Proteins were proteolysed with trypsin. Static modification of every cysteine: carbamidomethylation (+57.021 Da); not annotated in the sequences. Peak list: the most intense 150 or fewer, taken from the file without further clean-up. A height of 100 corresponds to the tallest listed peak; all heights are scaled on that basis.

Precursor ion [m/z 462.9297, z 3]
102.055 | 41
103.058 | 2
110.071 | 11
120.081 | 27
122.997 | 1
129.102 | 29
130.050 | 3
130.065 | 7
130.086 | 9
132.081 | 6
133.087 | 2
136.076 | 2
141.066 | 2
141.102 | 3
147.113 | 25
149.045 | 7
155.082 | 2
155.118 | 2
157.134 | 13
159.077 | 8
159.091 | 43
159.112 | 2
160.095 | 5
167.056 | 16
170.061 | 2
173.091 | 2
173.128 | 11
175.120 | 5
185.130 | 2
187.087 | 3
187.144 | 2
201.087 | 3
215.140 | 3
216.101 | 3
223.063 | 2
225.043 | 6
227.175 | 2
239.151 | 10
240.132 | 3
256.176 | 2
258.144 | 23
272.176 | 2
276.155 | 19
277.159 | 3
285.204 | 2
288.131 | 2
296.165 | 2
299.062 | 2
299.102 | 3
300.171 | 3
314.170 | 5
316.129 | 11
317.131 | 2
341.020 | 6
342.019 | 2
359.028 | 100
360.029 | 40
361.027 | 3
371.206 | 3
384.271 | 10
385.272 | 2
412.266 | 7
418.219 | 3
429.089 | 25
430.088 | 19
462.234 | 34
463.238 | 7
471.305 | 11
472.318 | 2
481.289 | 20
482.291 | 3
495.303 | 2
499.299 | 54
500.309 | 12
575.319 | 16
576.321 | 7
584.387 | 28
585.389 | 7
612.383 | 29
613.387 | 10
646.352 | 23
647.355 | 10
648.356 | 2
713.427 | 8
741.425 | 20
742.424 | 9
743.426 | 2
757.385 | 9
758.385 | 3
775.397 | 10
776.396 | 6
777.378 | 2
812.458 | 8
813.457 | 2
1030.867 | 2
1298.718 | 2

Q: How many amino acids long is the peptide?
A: 12 residues.

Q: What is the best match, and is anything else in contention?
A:
1) VRGVSLEALWEK | 0.99

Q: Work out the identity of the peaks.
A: 499.299 [b5], 159.091 [Imm-W], 102.055 [Imm-E], 612.383 [b6], 129.102 [y1-18], 584.387 [a6], 120.081 [b2-17(2+)], 147.113 [y1], 646.352 [y5], 258.144 [y2-18], 741.425 [b7], 481.289 [b5-18], 276.155 [y2], 575.319 [y4], 157.134 [AL-28 internal], 471.305 [a5], 316.129 [WE internal], 384.271 [a4], 613.387 [b6+i], 239.151 [b2-17], 647.355 [y5+i], 775.397 [y6], 130.086 [y1-17], 742.424 [b7+i], 757.385 [y6-18], 713.427 [a7], 812.458 [b8], 412.266 [b4], 585.389 [a6+i], 576.321 [y4+i], 776.396 [y6+i], 314.170 [LEA internal], 160.095 [Imm-W+i], 277.159 [y2+i], 300.171 [LW internal], 371.206 [ALW internal], 201.087 [EA internal], 482.291 [b5-18+i], 758.385 [y6-18+i], 813.457 [b8+i], 648.356 [y5+2i], 285.204 [a3], 743.426 [b7+2i], 272.176 [LW-28 internal], 256.176 [b2], 103.058 [Imm-E+i], 185.130 [AL internal], 288.131 [WE-28 internal], 385.272 [a4+i], 317.131 [WE internal+i], 173.091 [EA-28 internal]

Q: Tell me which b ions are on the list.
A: b2, b4, b5, b6, b7 and b8.

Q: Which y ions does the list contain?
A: y1, y2, y4, y5 and y6.